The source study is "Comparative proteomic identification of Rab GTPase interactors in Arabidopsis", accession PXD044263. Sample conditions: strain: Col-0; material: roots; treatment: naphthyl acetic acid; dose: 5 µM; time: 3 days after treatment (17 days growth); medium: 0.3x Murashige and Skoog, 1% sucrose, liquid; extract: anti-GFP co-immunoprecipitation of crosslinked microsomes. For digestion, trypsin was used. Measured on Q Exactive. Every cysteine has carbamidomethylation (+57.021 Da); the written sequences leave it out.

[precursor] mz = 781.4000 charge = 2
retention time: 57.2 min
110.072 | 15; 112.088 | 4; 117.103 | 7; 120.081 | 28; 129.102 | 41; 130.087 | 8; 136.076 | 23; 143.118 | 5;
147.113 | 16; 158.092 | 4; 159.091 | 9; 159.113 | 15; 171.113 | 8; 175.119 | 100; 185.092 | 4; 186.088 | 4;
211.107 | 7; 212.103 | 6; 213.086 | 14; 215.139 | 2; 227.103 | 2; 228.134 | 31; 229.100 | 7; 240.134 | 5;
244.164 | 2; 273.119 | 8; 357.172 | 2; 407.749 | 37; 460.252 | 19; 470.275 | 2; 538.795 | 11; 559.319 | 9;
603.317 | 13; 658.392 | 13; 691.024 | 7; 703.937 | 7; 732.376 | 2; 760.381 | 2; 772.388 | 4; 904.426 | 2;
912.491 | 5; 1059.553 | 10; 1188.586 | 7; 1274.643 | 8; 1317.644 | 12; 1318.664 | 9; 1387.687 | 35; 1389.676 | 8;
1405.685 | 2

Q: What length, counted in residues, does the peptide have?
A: The peptide has 13 residues.

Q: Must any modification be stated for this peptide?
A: No.

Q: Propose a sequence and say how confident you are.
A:
  VQEEFDRVVGLDR (confidence 0.99)

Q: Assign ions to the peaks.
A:
112.09: immonium R-NH3
120.08: immonium F
143.12: GL-CO internal
158.09: y1-NH3
171.11: GL internal
175.12: y1
211.11: b2-NH3
228.13: b2
273.12: y2-NH3
407.75: y7++
460.25: y4
470.28: DRVV internal
538.80: y9++
559.32: y5
603.32: y10++
658.39: y6
912.49: y8-NH3
1059.55: y9-NH3
1317.64: y11-NH3
1387.69: b12

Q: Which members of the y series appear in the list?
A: y1, y4, y5, y6, y7, y9 and y10.

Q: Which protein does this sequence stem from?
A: Cytochrome P450 98A3 (CYP98A3, O22203), residues 325 to 337.

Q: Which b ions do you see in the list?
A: b2 and b12.